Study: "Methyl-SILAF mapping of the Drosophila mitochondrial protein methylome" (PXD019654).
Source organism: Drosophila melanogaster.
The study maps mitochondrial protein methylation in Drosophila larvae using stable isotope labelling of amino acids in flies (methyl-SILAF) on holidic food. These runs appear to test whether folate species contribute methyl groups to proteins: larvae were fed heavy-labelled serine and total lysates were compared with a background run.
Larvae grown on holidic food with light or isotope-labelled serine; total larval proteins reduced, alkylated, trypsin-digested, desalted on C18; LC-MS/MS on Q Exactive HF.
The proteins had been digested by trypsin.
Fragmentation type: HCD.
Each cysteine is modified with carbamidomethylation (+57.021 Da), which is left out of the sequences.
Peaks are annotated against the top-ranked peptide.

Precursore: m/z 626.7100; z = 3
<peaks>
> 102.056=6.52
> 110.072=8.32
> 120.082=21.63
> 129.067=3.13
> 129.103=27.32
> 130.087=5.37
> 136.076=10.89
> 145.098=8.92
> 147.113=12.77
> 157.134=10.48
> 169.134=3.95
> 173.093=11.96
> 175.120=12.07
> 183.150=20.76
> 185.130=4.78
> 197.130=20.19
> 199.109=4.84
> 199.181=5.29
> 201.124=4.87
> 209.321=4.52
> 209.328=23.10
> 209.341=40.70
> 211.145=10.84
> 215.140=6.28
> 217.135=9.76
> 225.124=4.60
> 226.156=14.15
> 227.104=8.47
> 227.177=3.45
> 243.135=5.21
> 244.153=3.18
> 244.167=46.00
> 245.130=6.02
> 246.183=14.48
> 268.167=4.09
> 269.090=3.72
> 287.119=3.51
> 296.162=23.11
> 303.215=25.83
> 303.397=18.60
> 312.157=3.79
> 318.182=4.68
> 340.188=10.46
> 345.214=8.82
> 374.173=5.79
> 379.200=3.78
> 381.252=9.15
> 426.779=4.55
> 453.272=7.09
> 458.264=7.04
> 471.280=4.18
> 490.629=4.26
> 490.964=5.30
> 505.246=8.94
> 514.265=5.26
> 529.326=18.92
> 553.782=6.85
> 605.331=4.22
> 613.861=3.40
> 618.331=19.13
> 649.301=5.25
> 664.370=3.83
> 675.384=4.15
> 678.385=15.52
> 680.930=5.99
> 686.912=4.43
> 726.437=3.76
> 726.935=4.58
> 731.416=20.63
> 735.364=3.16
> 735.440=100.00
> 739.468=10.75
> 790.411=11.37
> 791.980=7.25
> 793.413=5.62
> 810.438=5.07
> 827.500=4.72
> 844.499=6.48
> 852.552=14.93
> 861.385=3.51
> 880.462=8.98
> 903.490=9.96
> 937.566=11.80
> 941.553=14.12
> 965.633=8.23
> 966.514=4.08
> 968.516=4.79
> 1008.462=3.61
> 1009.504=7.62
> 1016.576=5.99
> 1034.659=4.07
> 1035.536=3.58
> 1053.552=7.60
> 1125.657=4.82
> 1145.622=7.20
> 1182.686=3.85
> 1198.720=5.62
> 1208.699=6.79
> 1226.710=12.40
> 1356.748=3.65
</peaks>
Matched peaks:
y(1) +K	147.113
y(2) +P	244.167
y(3) +T	345.214
y(4) +C	505.246
y(5) +L	618.331
y(6) +I	731.416
y(7) +L	844.499
y(8) +P	941.553
y(8)(2+)	471.280
y(11)(2+) +FRK	686.912
y(12)(2+) +P	735.440
y(13)(2+) +L	791.980
y(14)(2+) +A	827.500
b(2) +(pyro)-QI	225.124
b(3) +A	296.162
b(8)	937.566
y(1)-H2O	129.103
y(1)-NH3	130.087
y(2)-H2O	226.156
y(12)-H2O(2+)	726.437
a(2)	197.130
a(3)	268.167
int. PFRK	529.326
int. PFRKPL	739.468
Imm-F	120.082
y(12)-H2O(2+)+i	726.935
Peptide call: (pyro)-QIALPFRKPLILCTPK
Estimated probability: 0.99
Also possible: -
PTMs: cyclisation to pyroglutamate on the N-terminus; Chemical formula: C89H148N22O20S; Monoisotopic mass: 1877.0961 Da; Error: +6.4 ppm; Backbone bonds with an ion: 12 of 15; Source protein: 2-oxoglutarate dehydrogenase, mitochondrial (Ogdh1, A8JNU6); Organism: Drosophila melanogaster; Observed mass: 1877.108 Da; Order not shown by the fragments: Q1-I2, F6-K8